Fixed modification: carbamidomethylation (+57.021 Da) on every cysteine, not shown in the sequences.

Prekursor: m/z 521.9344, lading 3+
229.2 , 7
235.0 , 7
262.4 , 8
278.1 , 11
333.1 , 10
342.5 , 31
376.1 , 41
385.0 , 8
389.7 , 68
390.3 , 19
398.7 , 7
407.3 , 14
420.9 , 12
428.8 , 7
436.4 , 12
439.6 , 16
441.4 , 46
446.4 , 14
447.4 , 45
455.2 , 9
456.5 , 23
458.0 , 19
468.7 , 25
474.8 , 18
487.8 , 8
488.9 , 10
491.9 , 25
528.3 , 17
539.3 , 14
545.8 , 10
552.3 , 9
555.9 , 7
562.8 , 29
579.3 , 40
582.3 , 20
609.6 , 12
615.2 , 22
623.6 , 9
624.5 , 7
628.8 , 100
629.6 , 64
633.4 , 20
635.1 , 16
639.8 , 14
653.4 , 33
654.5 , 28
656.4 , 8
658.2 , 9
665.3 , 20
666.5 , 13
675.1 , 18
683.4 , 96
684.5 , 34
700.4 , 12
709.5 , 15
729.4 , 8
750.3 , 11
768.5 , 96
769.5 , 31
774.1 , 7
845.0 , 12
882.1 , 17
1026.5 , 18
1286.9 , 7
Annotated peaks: 278.1 [y2]; 407.3 [y3]; 653.4 [y5]; 768.5 [y6]; 385.0 [y6^2]; 441.4 [y7^2]; 491.9 [y8^2]; 582.3 [b5]; 683.4 [b6]; 342.5 [b6^2]; 398.7 [b7^2]; 456.5 [b8^2]; 579.3 [b10^2]; 1286.9 [b11]; 709.5 [b12^2]; 389.7 [b7-H2O^2]; 447.4 [b8-H2O^2]; 635.1 [b11-H2O^2]; 700.4 [b12-H2O^2]; 684.5 [b6 13C]; 769.5 [y6 13C]
Match: HIPSFTIDFVEMK - very high, 99%
PTMs: none
Mass error: +0.7 ppm
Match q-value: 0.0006
Protein's organism: Homo sapiens

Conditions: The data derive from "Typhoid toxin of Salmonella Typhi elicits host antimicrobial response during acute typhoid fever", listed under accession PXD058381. Biological source: Homo sapiens. Sample conditions: material: blood plasma, immunodepleted of 14 abundant proteins. Digested with trypsin. Data were collected with CID fragmentation on LTQ Orbitrap Elite. Expect fragment mass errors of up to 0.5 m/z.